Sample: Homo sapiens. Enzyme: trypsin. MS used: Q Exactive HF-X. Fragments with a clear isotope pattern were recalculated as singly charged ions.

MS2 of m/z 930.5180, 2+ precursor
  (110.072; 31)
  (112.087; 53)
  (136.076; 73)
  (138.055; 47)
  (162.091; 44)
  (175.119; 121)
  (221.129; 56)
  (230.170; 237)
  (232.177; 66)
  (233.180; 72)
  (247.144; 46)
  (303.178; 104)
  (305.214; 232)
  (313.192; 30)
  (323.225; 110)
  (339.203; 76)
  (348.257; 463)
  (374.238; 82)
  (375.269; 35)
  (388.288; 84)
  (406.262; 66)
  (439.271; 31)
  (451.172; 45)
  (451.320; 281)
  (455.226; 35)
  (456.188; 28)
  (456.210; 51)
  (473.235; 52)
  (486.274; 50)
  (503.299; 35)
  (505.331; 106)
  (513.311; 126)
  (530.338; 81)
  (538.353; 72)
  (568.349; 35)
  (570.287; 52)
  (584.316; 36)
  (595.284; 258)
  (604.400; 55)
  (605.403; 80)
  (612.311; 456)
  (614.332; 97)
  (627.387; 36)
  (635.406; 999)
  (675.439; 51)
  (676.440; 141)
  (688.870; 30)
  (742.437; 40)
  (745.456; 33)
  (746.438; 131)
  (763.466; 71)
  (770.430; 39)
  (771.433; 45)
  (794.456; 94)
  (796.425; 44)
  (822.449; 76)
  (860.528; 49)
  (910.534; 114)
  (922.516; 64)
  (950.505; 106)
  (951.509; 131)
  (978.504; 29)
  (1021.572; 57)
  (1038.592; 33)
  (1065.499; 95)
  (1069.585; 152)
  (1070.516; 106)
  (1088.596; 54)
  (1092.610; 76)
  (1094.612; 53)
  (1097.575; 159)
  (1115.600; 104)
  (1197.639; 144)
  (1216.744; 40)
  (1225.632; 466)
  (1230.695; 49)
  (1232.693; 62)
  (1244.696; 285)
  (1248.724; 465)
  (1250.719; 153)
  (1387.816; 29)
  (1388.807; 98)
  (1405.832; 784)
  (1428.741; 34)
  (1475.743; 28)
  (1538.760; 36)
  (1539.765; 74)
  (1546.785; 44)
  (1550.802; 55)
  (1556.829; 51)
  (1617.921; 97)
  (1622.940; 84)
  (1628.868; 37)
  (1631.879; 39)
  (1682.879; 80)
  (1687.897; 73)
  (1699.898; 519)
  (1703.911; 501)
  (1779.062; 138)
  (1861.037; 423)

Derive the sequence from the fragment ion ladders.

The neutral mass of the precursor (m/z 930.5180, 2+) is 1859.021 Da.

The y ions, taken from the C-terminus, build up from water plus a proton (19.018):
y1 451.320: +432.302 = K(+304.21)
y2 538.353: +87.033 = S
y3 635.406: +97.053 = P
y4 763.466: +128.060 = Q
y5 910.534: +147.068 = F
y6 1038.592: +128.058 = Q
y8 1248.724: +210.132 = a gap, perhaps L/I + P
Delta mass, final y ion to intact peptide (MH+): 611.30 = a gap, perhaps C(+57.02) + F, after taking off the terminal +304.21

Start at 1.007 (a proton) and follow the b series from the N-terminus:
b1 456.210: +455.203 = C(+47.98) with the terminal +304.21
b2 612.311: +156.101 = R
b4 822.449: +210.138 = a gap, perhaps L/I + P
b5 950.505: +128.056 = Q
b6 1097.575: +147.070 = F
b7 1225.632: +128.057 = Q
MH+ minus water minus the last b ion: 616.39 = a gap, not read here

Result: [TMTpro]-C[Trioxidation]R<210.138>QFQPSK[TMTpro], incomplete where a mass is shown.

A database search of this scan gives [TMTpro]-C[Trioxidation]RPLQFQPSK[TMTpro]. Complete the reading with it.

PL weighs 210.137, for the gap of 210.138.
The peptide's calculated mass is 1859.022 Da.

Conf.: high
Fragment assignments:
y1: 451.32
y2: 538.35
y3: 635.41
y4: 763.47
y5: 910.53
y6: 1038.59
y8: 1248.72
b1: 456.21
b2: 612.31
b4: 822.45
b5: 950.51
b6: 1097.58
b7: 1225.63
y4-H2O: 745.46
y4-NH3: 746.44
y6-NH3: 1021.57
y9-NH3: 1387.82
b2-NH3: 595.28
a2: 584.32
a4: 794.46
a5: 922.52
a6: 1069.59
a7: 1197.64
internal-PLQ: 339.20
internal-PLQF: 486.27
internal-PLQFQ: 614.33
Imm-R-NH3: 112.09
cleaved tag: 305.21